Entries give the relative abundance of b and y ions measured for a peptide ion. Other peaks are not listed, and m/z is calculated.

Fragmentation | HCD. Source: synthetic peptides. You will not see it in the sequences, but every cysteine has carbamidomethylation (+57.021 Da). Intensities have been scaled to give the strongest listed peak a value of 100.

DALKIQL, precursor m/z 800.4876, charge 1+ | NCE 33
(187.07,20) (b2)
(260.16,8) (y2)
(300.16,41) (b3)
(373.24,5) (y3)
(428.25,33) (b4)
(501.34,27) (y4)
(541.33,100) (b5)
(614.42,7) (y5)
(669.39,23) (b6)
(685.46,2) (y6)

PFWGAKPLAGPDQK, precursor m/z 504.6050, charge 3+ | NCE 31
(147.11,18) (y1)
(244.13,1) (y4^2+)
(245.13,98) (b2)
(272.64,2) (y5^2+)
(275.17,51) (y2)
(390.20,4) (y3)
(392.71,7) (b7^2+)
(413.23,32) (y8^2+)
(431.21,15) (b3)
(449.25,4) (b8^2+)
(477.27,9) (y9^2+)
(484.77,3) (b9^2+)
(487.25,16) (y4)
(488.23,17) (b4)
(512.79,3) (y10^2+)
(513.28,5) (b10^2+)
(541.30,35) (y11^2+)
(544.27,41) (y5)
(559.27,15) (b5)
(615.31,58) (y6)
(619.32,9) (b12^2+)
(634.34,100) (y12^2+)
(687.36,8) (b6)
(707.88,42) (y13^2+)
(728.39,16) (y7)
(825.45,82) (y8)
(897.50,2) (b8)
(953.54,5) (y9)
(968.54,2) (b9)
(1024.58,2) (y10)
(1025.56,4) (b10)
(1081.60,10) (y11)

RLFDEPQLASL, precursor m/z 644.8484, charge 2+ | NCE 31
(132.10,12) (y1)
(219.13,37) (y2)
(270.19,1) (b2)
(290.17,4) (y3)
(331.17,1) (b5^2+)
(379.70,5) (b6^2+)
(403.26,2) (y4)
(417.26,3) (b3)
(443.72,19) (b7^2+)
(500.27,13) (b8^2+)
(532.29,19) (b4)
(535.79,4) (b9^2+)
(579.30,2) (b10^2+)
(628.37,3) (y6)
(661.33,65) (b5)
(758.38,7) (b6)
(886.44,100) (b7)
(999.53,27) (b8)
(1070.56,29) (b9)
(1157.59,4) (b10)

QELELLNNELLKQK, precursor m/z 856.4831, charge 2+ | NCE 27
(258.11,43) (b2)
(275.17,43) (y2)
(371.19,43) (b3)
(403.27,57) (y3)
(500.24,43) (b4)
(516.35,29) (y4)
(606.87,14) (y10^2+)
(613.32,29) (b5)
(629.43,14) (y5)
(726.40,14) (b6)
(727.93,57) (y12^2+)
(872.52,29) (y7)
(986.56,100) (y8)
(1099.65,86) (y9)
(1212.73,57) (y10)
(1341.77,29) (y11)
(1454.86,14) (y12)